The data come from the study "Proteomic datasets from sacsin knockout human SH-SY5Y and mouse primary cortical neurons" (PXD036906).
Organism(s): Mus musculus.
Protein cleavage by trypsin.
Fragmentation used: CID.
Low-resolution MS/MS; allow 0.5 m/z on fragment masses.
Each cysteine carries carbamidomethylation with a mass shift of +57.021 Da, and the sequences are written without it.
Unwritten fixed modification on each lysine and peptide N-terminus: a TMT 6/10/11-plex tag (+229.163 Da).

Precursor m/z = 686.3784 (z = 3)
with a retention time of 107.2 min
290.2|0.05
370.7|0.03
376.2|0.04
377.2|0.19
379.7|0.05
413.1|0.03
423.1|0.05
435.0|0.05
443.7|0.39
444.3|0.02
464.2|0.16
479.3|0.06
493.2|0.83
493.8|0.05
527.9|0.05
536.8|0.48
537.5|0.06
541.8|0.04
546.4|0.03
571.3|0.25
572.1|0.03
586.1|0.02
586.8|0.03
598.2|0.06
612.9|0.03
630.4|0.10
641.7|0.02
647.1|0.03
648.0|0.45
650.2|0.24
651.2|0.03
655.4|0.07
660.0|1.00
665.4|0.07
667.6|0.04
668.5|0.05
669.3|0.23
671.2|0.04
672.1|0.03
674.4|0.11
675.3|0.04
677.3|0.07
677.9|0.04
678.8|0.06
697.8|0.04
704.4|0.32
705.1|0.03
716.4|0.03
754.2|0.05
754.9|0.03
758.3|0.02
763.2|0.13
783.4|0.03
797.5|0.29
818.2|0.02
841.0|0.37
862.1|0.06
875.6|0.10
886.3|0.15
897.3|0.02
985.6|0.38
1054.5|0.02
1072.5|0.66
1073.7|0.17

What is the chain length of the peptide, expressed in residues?
A total of 16 residues.

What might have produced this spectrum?
1. VATEQQVPLVLWSSDR [99%]

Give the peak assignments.
290.2 y2, 377.2 y3, 443.7 b6^2, 464.2 y4, 493.2 b7^2, 536.8 y9^2, 541.8 b8^2, 630.4 b4, 648.0 b10^2, 650.2 y5, 651.2 y5 isotope, 704.4 b11^2, 758.3 b5, 763.2 y6, 797.5 b12^2, 841.0 b13^2, 875.6 b14-H2O^2, 886.3 b6, 985.6 b7, 1072.5 y9, 1073.7 y9 isotope

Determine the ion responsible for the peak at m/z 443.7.
For m/z 443.7, the assignment is b6^2: the first 6 residues (VATEQQ), charge 2+.

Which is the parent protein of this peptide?
V-type proton ATPase subunit S1 (Atp6ap1, Q9R1Q9), residues 33 to 48.